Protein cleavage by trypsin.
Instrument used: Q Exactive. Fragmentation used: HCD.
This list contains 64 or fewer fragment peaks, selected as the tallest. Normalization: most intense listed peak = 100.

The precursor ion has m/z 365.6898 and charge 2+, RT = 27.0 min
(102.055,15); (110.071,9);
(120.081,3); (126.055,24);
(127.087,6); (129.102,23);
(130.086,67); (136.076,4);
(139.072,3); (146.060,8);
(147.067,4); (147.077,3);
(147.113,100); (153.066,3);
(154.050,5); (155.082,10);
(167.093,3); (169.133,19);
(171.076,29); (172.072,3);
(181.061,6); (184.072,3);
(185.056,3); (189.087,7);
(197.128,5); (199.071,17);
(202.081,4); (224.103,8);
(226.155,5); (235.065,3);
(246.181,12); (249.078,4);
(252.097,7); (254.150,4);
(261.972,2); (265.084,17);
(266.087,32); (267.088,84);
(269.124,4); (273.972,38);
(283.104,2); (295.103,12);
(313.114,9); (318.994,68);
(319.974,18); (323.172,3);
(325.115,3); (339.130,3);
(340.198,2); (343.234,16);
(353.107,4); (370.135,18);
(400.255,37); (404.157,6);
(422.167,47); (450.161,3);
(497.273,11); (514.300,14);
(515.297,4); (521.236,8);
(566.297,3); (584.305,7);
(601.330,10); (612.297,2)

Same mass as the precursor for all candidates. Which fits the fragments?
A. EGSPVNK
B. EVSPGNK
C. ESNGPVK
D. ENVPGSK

Select C (ESNGPVK). Matched fragment ions of the b and y series: 2 for A, 2 for B, 6 for C and 2 for D.

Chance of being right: 99%
Identified fragments:
147.11: y_1
130.09: y_1-NH3
400.26: y_4
129.10: y_1-H2O
370.14: b_4-H2O
199.07: b_2-H2O
343.23: y_3
102.06: a_1
514.30: y_5
246.18: y_2
497.27: y_5-NH3
601.33: y_6
313.11: b_3-H2O
189.09: a_2
584.31: y_6-NH3
254.15: internal-GPV
269.12: internal-NGP